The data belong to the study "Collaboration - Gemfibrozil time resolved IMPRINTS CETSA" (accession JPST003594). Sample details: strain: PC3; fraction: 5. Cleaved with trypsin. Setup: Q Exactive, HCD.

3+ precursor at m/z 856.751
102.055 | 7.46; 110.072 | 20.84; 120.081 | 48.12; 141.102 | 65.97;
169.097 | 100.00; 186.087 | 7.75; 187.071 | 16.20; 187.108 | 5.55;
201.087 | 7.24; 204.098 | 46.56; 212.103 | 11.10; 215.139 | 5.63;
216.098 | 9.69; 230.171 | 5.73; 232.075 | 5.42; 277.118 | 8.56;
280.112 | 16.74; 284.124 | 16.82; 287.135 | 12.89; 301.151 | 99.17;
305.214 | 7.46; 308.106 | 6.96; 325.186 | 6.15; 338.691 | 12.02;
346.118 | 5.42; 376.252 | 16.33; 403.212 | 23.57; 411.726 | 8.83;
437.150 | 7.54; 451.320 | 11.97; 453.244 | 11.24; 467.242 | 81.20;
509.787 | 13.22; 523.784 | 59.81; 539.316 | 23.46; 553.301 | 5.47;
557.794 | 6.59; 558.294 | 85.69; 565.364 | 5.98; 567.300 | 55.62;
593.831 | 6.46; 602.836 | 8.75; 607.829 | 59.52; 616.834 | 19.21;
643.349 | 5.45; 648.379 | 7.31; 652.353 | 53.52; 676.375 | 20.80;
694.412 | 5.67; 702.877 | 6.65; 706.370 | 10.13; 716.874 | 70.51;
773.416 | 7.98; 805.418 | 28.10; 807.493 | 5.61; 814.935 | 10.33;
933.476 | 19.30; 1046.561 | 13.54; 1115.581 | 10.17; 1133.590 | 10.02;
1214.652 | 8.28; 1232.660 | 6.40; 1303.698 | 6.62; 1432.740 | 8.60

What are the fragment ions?
102.055 (E immonium); 110.072 (H immonium); 120.081 (F immonium); 141.102 (internal PA-CO); 169.097 (internal PA); 186.087 (y2-H2O); 187.071 (y2-NH3); 187.108 (internal SV); 201.087 (internal AE); 204.098 (y2); 215.139 (internal IT); 216.098 (internal TN); 232.075 (internal AC[Carbamidomethyl]); 277.118 (internal FE); 280.112 (internal C[Carbamidomethyl]F-CO); 284.124 (y3-NH3); 287.135 (internal TNA); 301.151 (y3); 305.214 (tag ion); 308.106 (internal C[Carbamidomethyl]F); 338.691 (b3²⁺); 346.118 (internal NAC[Carbamidomethyl]); 376.252 (b1); 403.212 (b4²⁺); 437.150 (internal C[Carbamidomethyl]FE); 467.242 (b5²⁺); 523.784 (b6²⁺); 539.316 (b2); 558.294 (b7-H2O²⁺); 567.300 (b7²⁺); 607.829 (b8-H2O²⁺); 616.834 (b8²⁺); 643.349 (b9-H2O²⁺); 648.379 (a3); 652.353 (b9²⁺); 676.375 (b3); 716.874 (b10²⁺); 773.416 (b11²⁺); 805.418 (b4); 814.935 (b12-H2O²⁺); 933.476 (b5); 1046.561 (b6); 1115.581 (b7-H2O); 1133.590 (b7); 1214.652 (b8-H2O); 1232.660 (b8); 1303.698 (b9); 1432.740 (b10)

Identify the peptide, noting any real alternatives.
  [TMTpro]-AYHEQLSVAEITNAC[Carbamidomethyl]FEPAN: 99%

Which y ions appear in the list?
y2 and y3.

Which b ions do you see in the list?
b1, b2, b3, b4, b5, b6, b7, b8, b9, b10 and b11.